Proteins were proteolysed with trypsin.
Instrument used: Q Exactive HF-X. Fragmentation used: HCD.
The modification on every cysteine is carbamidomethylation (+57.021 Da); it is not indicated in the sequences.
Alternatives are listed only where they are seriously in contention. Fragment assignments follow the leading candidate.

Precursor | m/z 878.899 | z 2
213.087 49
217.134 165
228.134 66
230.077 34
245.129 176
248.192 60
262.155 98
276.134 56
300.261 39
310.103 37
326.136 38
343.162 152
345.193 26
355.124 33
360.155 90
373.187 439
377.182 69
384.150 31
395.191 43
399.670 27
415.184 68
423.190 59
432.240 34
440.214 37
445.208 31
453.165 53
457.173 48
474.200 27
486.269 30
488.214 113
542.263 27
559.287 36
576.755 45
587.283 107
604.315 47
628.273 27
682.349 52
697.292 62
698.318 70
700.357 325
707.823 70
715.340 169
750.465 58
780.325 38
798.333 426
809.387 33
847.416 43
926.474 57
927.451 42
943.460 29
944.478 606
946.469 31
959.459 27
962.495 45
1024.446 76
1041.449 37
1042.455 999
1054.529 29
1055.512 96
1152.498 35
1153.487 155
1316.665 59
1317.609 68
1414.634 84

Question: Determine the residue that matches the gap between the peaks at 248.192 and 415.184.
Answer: Spacing 166.992 -> serine (S) with phosphorylation, residue mass 166.998.

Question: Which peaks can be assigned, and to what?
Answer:
248.192 → y_2
415.184 → y_3
798.333 → y_7
399.670 → y_7^2+
1042.455 → y_9
1414.634 → y_12
707.823 → y_12^2+
228.134 → b_2
343.162 → b_3
440.214 → b_4
587.283 → b_5
715.340 → b_6
959.459 → b_8
432.240 → y_4-98
700.357 → y_7-98
780.325 → y_7-18
944.478 → y_9-98
1024.446 → y_9-18
1152.498 → y_10-18
1153.487 → y_10-17
576.755 → y_10-18^2+
1316.665 → y_12-98
326.136 → b_3-17
423.190 → b_4-17
698.318 → b_6-17
559.287 → a_5
213.087 → internal-DP
217.134 → internal-PF-28
230.077 → internal-ND
245.129 → internal-PF
276.134 → internal-FQ
360.155 → internal-DPF
373.187 → internal-PFQ
384.150 → internal-PGND
474.200 → internal-NDPF
488.214 → internal-DPFQ
628.273 → internal-PFPGND

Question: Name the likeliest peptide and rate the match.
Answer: LNDPFQPFPGNDS[Phospho]PK[Label:2H(4)] (secure)

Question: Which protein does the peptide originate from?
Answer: Epidermal growth factor receptor substrate 15 (EPS15, P42566), residues 802 to 816.

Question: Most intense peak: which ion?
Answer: The peak at m/z 1042.455 is the ion y_9, which here means the last 9 residues (PFPGNDSPK), charge 1+.

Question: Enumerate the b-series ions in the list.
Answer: b2, b3, b4, b5, b6 and b8.

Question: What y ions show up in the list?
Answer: y2, y3, y7, y9 and y12.